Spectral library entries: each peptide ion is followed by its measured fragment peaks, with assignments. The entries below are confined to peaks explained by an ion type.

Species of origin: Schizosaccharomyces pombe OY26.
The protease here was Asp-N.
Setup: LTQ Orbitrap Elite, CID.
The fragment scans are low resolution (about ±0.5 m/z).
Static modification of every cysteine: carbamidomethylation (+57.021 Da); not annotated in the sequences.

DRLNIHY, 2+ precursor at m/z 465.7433
1. 750.52 4 b6 isotope
2. 749.36 8 b6
3. 613.33 32 b5 isotope
4. 612.32 100 b5
5. 595.33 4 b5-NH3
6. 584.34 22 a5
7. 500.23 3 b4 isotope
8. 499.24 9 b4
9. 408.28 47 y6^2
10. 375.34 67 b6^2
11. 319.12 20 y2
12. 301.06 7 y2-H2O
13. 182.16 3 y1
14. 136.03 3 immonium Y
Est. probability: 90%
Also possible: IDRLNHY (5%)

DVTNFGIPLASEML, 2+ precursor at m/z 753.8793
1. 1245.73 6 b12 isotope
2. 1244.64 17 b12
3. 1227.70 6 b12-NH3
4. 1191.64 11 y11
5. 1077.56 10 y10
6. 1029.73 5 b10 isotope
7. 1028.57 12 b10
8. 958.60 5 b9 isotope
9. 957.48 18 b9
10. 931.47 12 y9 isotope
11. 930.53 42 y9
12. 873.49 4 y8
13. 761.40 35 y7 isotope
14. 760.38 100 y7
15. 719.41 11 a7
16. 634.50 9 b6
17. 578.35 4 b5 isotope
18. 577.22 28 b5
19. 560.39 6 b5-NH3
20. 559.24 4 b5-H2O
21. 550.41 15 y5
22. 532.22 5 y5-H2O
23. 479.24 6 y4
24. 263.24 6 y2
Est. probability: 99%

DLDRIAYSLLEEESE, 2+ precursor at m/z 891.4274
1. 1547.59 8 b13
2. 1418.55 22 b12
3. 1289.54 43 b11
4. 1169.33 7 y10
5. 1160.56 50 b10
6. 1098.42 27 y9
7. 1080.43 7 y9-H2O
8. 1047.46 27 b9
9. 936.35 26 y8 isotope
10. 935.32 39 y8
11. 934.39 14 b8
12. 917.34 10 b8-NH3 or y8-H2O
13. 849.46 21 y7 isotope
14. 848.31 81 y7
15. 847.35 100 b7
16. 736.24 8 y6 isotope
17. 735.21 25 y6
18. 718.21 11 y6-NH3
19. 685.50 15 b6 isotope
20. 684.38 57 b6
21. 614.31 7 b5 isotope
22. 613.25 15 b5
23. 500.10 14 b4
24. 493.09 9 y4
25. 475.24 7 y4-H2O
Est. probability: 99%

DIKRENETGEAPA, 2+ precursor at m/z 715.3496
1. 1244.79 57 b11 isotope
2. 1243.64 100 b11
3. 1226.71 7 b11-NH3
4. 1173.65 12 b10 isotope
5. 1172.53 27 b10
6. 1073.53 4 y10
7. 885.56 10 b7
8. 670.75 19 b12^2
9. 657.81 15 y12^2
10. 622.34 79 b11^2
11. 513.33 13 b4
12. 258.09 11 y3
Est. probability: 99%